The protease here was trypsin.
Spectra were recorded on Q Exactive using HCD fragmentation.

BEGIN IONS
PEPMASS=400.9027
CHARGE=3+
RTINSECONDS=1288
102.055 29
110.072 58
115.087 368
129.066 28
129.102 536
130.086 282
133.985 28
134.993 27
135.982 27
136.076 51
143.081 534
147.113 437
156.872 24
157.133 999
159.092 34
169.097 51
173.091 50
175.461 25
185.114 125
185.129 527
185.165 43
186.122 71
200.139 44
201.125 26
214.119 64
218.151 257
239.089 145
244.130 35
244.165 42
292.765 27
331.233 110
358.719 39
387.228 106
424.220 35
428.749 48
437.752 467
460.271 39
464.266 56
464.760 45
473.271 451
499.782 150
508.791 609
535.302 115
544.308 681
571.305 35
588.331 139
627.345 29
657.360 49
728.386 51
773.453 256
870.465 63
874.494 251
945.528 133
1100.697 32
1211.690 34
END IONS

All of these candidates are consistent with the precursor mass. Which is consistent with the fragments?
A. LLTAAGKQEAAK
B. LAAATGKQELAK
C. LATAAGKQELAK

Option B. For the b and y ions, the match counts are 3 for A, 16 for B and 12 for C.

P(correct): 0.99
Fragment assignments:
y1: 147.11
y2: 218.15
y3: 331.23
y4: 460.27
y5: 588.33
y6^2: 358.72
y7: 773.45
y7^2: 387.23
y8: 874.49
y8^2: 437.75
y9: 945.53
y9^2: 473.27
y10^2: 508.79
y11^2: 544.31
b2: 185.13
b9: 870.47
y1-H2O: 129.10
y1-NH3: 130.09
y2-H2O: 200.14
y2-NH3: 201.13
y5-NH3: 571.31
y8-H2O^2: 428.75
y9-H2O^2: 464.27
y9-NH3^2: 464.76
y10-H2O^2: 499.78
y11-H2O^2: 535.30
a2: 157.13
AA-CO internal: 115.09
AA internal: 143.08
AT internal: 173.09
GK internal: 186.12
AAA internal: 214.12
AAT internal: 244.13
immonium E: 102.06